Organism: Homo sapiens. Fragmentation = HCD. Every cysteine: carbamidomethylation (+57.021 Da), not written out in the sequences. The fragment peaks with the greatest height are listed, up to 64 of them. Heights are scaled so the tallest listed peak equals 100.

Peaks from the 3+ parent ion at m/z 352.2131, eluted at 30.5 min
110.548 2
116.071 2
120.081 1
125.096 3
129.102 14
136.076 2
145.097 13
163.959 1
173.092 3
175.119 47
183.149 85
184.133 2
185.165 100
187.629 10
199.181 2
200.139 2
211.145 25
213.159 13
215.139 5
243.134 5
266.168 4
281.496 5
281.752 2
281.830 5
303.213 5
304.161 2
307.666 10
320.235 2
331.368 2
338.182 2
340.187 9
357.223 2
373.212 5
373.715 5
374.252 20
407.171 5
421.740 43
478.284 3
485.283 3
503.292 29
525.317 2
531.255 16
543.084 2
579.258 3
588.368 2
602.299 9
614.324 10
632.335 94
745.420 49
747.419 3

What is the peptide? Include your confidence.
VLPLEEAKR 99%

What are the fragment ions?
175.119 = y1, 183.149 = int(LP-CO), 185.165 = a2, 187.629 = y3²⁺, 200.139 = int(AK), 211.145 = int(LP), 213.159 = b2, 215.139 = int(LE-CO), 243.134 = int(LE), 281.496 = y7³⁺, 281.830 = y7³⁺ 13C, 303.213 = y2, 307.666 = y5-H2O²⁺, 340.187 = int(PLE), 357.223 = y3-NH3, 373.212 = y6²⁺, 374.252 = y3, 421.740 = y7²⁺, 478.284 = y8²⁺, 485.283 = y4-H2O, 503.292 = y4, 614.324 = y5-H2O, 632.335 = y5, 745.420 = y6